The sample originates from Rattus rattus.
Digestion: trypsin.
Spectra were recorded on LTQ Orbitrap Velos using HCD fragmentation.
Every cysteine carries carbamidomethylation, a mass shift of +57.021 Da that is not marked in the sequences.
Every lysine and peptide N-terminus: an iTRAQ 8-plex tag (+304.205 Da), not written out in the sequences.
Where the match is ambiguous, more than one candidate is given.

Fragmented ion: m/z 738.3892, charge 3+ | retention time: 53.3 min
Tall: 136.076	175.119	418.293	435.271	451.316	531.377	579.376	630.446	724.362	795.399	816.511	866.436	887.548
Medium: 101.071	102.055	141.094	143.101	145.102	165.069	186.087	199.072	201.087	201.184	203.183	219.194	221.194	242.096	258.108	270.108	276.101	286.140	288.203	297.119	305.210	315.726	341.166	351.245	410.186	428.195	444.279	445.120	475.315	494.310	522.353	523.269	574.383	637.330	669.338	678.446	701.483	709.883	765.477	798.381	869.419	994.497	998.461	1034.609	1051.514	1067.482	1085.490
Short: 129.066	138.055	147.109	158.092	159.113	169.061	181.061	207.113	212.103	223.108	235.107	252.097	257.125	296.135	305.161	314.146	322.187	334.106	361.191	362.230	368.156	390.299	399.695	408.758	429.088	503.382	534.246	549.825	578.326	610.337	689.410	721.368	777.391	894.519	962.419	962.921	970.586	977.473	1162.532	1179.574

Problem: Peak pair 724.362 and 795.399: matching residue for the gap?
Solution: The interval measures 71.037 and matches alanine (A), residue mass 71.037.

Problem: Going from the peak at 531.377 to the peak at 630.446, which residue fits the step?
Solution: Gap: 99.069 | Match: valine (V) | Residue mass: 99.068

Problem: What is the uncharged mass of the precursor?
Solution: 2212.146 Da [(m/z − 1.00728) × 3].

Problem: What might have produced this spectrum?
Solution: IIVADAM[Oxidation]QGQAASSDLFR
How sure: 0.99
Close rivals: -

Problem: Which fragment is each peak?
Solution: immonium Q (101.071), y1-NH3 (158.092), y1 (175.119), int. QG (186.087), int. GQA (257.125), int. ADA (258.108), int. M[Oxidation]Q (276.101), int. VAD (286.140), y2-NH3 (305.161), tag ion (305.210), int. QGQ (314.146), y2 (322.187), int. DAM[Oxidation] (334.106), a1 (390.299), b1 (418.293), y3 (435.271), a2 (503.382), b2 (531.377), b3 (630.446), y5 (637.330), b4 (701.483), y6 (724.362), y7-H2O (777.391), y7 (795.399), b5 (816.511), y8 (866.436), b6 (887.548), b7-CH4SO (970.586), y9-NH3 (977.473), y9 (994.497), y10 (1051.514), y11 (1179.574)

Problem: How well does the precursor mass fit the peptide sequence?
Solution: Calc. m/z 738.3894, error -0.3 ppm.

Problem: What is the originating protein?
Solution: Ring finger protein 213 (Rnf213, A0A8I6AKP6, Rattus norvegicus), residues 2751 to 2768 (shared; other genes: 1).